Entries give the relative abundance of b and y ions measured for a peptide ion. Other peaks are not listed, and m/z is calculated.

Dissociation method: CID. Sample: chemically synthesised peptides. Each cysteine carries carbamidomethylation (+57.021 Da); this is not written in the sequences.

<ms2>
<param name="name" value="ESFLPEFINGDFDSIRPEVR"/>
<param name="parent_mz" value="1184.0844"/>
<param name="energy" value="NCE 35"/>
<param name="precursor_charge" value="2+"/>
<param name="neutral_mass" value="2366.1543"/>
<Mz>364.150 403.230 477.234 500.283 574.287 617.315 645.826 656.384 702.847 703.330 759.389 769.468 832.923 850.398 856.500 897.444 945.971 963.482 971.527 1002.513 1047.494 1076.047 1077.525 1118.595 1119.563 1134.547 1233.622 1249.573 1290.644 1396.642 1404.687 1511.669 1517.771 1664.839 1711.785 1793.882 1867.886 1890.934 1964.939</Mz>
<RelativeIntensity>1 1 1 16 1 1 1 3 2 3 2 2 30 4 100 1 22 7 4 10 1 13 7 69 89 3 4 7 5 1 3 10 1 1 1 1 8 2 1</RelativeIntensity>
<label>"b_3" "y_3" "b_4" "y_4" "b_5" "y_10^2" "y_11^2" "y_5" "y_12^2" "b_6" "y_13^2" "y_6" "y_14^2" "b_7" "y_7" "y_15^2" "y_16^2" "b_8" "y_8" "y_17^2" "b_18^2" "y_18^2" "b_9" "y_9" "y_19^2" "b_10" "y_10" "b_11" "y_11" "b_12" "y_12" "b_13" "y_13" "y_14" "b_15" "y_15" "b_16" "y_16" "b_17"</label>
</ms2>

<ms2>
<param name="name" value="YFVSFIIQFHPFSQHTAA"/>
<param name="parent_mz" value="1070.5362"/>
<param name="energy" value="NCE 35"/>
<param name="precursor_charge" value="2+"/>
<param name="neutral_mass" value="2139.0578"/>
<Mz>399.199 410.207 497.239 498.238 527.257 614.289 644.308 690.361 748.886 757.392 761.358 763.895 807.411 822.420 858.410 865.936 870.476 871.440 939.970 989.005 990.494 995.469 998.535 1142.538 1145.603 1270.596 1282.662 1379.715 1383.680 1496.765 1526.783 1613.815 1643.833 1730.865 1741.874 1878.933</Mz>
<RelativeIntensity>3 2 13 2 9 10 6 6 3 19 9 1 5 11 100 39 20 12 57 6 90 54 14 49 16 31 97 4 65 19 14 9 8 7 15 1</RelativeIntensity>
<label>"y_4" "b_3" "b_4" "y_9^2" "y_5" "y_6" "b_5" "b_11^2" "y_13^2" "b_6" "y_7" "b_12^2" "b_13^2" "y_14^2" "y_8" "y_15^2" "b_7" "b_14^2" "b_15^2" "y_17^2" "b_16^2" "y_9" "b_8" "y_10" "b_9" "y_11" "b_10" "b_11" "y_12" "y_13" "b_12" "b_13" "y_14" "y_15" "b_14" "b_15"</label>
</ms2>

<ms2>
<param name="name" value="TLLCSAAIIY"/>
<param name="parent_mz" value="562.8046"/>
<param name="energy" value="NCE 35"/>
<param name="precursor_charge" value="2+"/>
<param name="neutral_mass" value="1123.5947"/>
<Mz>182.081 215.139 295.165 328.223 408.249 479.286 488.254 550.324 575.286 637.356 646.323 717.360 797.386 830.444 910.470 943.528</Mz>
<RelativeIntensity>35 1 34 5 11 10 9 5 2 2 8 18 9 58 1 100</RelativeIntensity>
<label>"y_1" "b_2" "y_2" "b_3" "y_3" "y_4" "b_4" "y_5" "b_5" "y_6" "b_6" "b_7" "y_7" "b_8" "y_8" "b_9"</label>
</ms2>

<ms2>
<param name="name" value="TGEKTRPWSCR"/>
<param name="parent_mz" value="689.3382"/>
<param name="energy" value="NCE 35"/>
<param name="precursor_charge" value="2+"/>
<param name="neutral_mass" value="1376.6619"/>
<Mz>259.134 288.119 335.150 337.185 416.214 422.182 431.211 478.751 481.735 517.262 522.267 545.782 602.282 608.261 610.304 638.814 673.363 705.314 770.416 861.415 956.495 962.463 1043.527 1090.557 1203.557 1219.600</Mz>
<RelativeIntensity>1 7 3 2 9 9 4 2 11 7 4 96 17 4 13 10 63 100 1 6 8 1 3 2 12 1</RelativeIntensity>
<label>"b_5^2" "b_3" "y_2" "b_6^2" "b_4" "y_3" "y_6^2" "b_8^2" "y_7^2" "b_5" "b_9^2" "y_8^2" "b_10^2" "y_4" "y_9^2" "y_10^2" "b_6" "y_5" "b_7" "y_6" "b_8" "y_7" "b_9" "y_8" "b_10" "y_9"</label>
</ms2>